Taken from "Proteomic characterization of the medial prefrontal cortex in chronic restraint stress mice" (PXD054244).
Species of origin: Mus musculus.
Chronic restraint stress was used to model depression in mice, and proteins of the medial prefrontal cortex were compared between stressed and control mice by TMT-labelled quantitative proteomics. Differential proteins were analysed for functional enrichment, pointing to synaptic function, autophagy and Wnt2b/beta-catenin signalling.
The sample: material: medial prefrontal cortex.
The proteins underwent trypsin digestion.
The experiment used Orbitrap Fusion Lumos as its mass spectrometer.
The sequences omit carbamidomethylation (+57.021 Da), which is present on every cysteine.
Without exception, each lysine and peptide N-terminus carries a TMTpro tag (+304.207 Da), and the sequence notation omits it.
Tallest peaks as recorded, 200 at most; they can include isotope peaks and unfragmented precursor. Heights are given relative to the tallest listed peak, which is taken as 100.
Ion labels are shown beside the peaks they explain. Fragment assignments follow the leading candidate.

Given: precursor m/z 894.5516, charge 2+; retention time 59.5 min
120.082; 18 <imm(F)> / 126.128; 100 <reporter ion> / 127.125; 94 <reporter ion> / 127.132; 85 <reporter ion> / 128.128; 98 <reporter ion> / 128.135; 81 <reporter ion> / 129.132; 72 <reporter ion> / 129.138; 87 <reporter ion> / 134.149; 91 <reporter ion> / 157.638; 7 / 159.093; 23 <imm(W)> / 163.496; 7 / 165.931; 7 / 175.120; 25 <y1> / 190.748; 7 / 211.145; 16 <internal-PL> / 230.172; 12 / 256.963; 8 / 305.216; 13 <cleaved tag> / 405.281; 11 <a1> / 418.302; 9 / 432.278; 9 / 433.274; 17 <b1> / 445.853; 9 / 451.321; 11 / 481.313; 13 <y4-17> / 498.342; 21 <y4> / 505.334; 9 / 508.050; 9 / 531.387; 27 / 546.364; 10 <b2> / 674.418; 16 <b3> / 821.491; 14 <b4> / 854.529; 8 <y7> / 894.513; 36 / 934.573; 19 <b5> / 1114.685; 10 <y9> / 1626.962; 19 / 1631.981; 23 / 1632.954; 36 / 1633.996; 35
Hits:
- QLQFLWAVPLIR, secure
Modified residues: only the fixed ones
Calculated mass: 1787.0783 Da
Mass error: +5.8 ppm
Bond coverage: 7 of 11
Species: Mus musculus
Neutral mass: 1787.089 Da